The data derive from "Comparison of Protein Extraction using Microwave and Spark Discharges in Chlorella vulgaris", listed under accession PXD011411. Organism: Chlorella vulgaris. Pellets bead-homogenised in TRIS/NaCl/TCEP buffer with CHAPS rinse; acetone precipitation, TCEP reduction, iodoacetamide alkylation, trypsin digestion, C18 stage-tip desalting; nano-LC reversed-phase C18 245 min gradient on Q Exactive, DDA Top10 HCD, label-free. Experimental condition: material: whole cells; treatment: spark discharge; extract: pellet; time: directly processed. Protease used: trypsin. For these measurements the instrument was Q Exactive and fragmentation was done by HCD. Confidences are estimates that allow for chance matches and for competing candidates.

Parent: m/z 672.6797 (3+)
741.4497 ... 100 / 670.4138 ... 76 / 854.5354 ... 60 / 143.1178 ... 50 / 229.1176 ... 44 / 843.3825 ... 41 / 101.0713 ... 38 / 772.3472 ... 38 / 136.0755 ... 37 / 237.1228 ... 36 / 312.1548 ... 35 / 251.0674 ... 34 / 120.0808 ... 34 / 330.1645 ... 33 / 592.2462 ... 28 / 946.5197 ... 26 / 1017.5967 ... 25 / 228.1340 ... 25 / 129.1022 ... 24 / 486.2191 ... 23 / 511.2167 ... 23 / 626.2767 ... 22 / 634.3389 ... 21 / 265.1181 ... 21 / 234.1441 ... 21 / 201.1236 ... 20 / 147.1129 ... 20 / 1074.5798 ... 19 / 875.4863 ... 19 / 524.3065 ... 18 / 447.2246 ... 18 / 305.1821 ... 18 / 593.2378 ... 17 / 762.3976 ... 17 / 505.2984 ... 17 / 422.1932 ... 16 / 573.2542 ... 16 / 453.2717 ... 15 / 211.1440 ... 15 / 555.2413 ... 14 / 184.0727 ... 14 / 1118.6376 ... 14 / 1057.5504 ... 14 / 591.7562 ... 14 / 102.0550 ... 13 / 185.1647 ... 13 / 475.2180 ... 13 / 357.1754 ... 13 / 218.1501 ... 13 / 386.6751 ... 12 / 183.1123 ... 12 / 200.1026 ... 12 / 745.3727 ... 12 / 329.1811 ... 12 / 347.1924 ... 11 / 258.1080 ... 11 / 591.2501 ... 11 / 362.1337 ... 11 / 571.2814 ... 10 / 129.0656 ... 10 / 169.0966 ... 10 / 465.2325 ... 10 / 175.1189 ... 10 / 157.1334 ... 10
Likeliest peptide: [+57.0215]-LGEESAQAVQAIQESIASK
Probability correct: 0.70
Lower-ranked matches: other 0.30
Fragment annotation:
741.4497 ... 100 ? / 670.4138 ... 76 ? / 854.5354 ... 60 ? / 143.1178 ... 50 a_1 / 229.1176 ... 44 ? / 843.3825 ... 41 b_8 / 101.0713 ... 38 Imm-Q / 772.3472 ... 38 b_7 / 136.0755 ... 37 ? / 237.1228 ... 36 ? / 312.1548 ... 35 internal ESI-H2O / 251.0674 ... 34 ? / 120.0808 ... 34 ? / 330.1645 ... 33 internal ESI / 592.2462 ... 28 ? / 946.5197 ... 26 y_9 / 1017.5967 ... 25 ? / 228.1340 ... 25 b_2 / 129.1022 ... 24 y_1-H2O / 486.2191 ... 23 b_4 / 511.2167 ... 23 ? / 626.2767 ... 22 b_6-H2O / 634.3389 ... 21 y_6 / 265.1181 ... 21 ? / 234.1441 ... 21 y_2 / 201.1236 ... 20 y_4-NH3++ / 147.1129 ... 20 y_1 / 1074.5798 ... 19 y_10 / 875.4863 ... 19 y_8 / 524.3065 ... 18 ? / 447.2246 ... 18 ? / 305.1821 ... 18 y_3 / 593.2378 ... 17 ? / 762.3976 ... 17 y_7 / 505.2984 ... 17 y_5 / 422.1932 ... 16 ? / 573.2542 ... 16 b_5 / 453.2717 ... 15 ? / 211.1440 ... 15 ? / 555.2413 ... 14 b_5-H2O / 184.0727 ... 14 ? / 1118.6376 ... 14 ? / 1057.5504 ... 14 y_10-NH3 / 591.7562 ... 14 ? / 102.0550 ... 13 Imm-E / 185.1647 ... 13 ? / 475.2180 ... 13 ? / 357.1754 ... 13 b_3 / 218.1501 ... 13 ? / 386.6751 ... 12 ? / 183.1123 ... 12 ? / 200.1026 ... 12 ? / 745.3727 ... 12 y_7-NH3 / 329.1811 ... 12 a_3 / 347.1924 ... 11 ? / 258.1080 ... 11 ? / 591.2501 ... 11 ? / 362.1337 ... 11 ? / 571.2814 ... 10 ? / 129.0656 ... 10 ? / 169.0966 ... 10 ? / 465.2325 ... 10 ? / 175.1189 ... 10 ? / 157.1334 ... 10 ?